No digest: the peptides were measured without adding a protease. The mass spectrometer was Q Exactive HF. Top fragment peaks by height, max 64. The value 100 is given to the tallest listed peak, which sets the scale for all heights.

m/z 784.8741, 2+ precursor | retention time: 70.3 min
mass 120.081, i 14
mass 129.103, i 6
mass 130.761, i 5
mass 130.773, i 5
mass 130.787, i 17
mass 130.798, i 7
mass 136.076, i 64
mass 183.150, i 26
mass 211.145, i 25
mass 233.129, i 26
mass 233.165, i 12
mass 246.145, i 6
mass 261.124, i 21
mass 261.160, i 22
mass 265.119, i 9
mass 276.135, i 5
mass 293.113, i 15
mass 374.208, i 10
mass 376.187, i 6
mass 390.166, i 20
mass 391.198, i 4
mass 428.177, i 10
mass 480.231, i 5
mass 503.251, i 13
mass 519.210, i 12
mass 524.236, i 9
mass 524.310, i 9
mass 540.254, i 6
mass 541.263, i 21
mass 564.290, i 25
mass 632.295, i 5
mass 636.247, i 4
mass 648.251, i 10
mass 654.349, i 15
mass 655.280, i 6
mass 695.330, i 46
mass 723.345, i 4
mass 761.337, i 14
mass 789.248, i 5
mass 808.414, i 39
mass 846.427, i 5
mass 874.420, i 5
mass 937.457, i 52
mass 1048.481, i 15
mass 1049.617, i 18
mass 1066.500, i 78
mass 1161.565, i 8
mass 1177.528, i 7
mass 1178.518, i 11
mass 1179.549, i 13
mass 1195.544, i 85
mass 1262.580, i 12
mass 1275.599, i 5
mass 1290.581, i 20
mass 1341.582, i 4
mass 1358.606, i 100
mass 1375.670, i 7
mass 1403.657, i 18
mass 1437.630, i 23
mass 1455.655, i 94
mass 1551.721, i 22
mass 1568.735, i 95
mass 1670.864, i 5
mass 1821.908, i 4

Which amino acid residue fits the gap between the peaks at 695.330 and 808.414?
Difference 113.084, in line with leucine or isoleucine (L/I) (residue mass 113.084).

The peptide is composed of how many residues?
It has 12 residues.

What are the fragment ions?
y4 564.290, y5 695.330, y6 808.414, y7 937.457, y8 1066.500, y9 1195.544, y10 1358.606, y11 1455.655, b2 211.145, b3 374.208, b4 503.251, b5 632.295, b6 761.337, b7 874.420, b9 1161.565, b10 1275.599, b11 1403.657, y2-H2O 276.135, y8-H2O 1048.481, y9-H2O 1177.528, y9-NH3 1178.518, y10-NH3 1341.582, a2 183.150, a7 846.427, a11 1375.670, parent 1568.735, internal-PY-CO 233.129, internal-PY 261.124, internal-YE-CO 265.119, internal-YE 293.113, internal-PYE 390.166, internal-PYEE 519.210, internal-PYEEE 648.251, imm F 120.081, imm Y 136.076

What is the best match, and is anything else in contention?
LPYEEEIMRNQF (99%)

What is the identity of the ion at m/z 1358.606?
For m/z 1358.606, the assignment is y10: the last 10 residues (YEEEIMRNQF), charge 1+.

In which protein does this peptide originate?
Pre-mRNA-splicing factor SYF1 (XAB2, Q9HCS7), residues 22 to 33.

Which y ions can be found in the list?
y4, y5, y6, y7, y8, y9, y10 and y11.

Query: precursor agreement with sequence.
Using the theoretical m/z of 784.8743, one obtains an error of -0.3 ppm.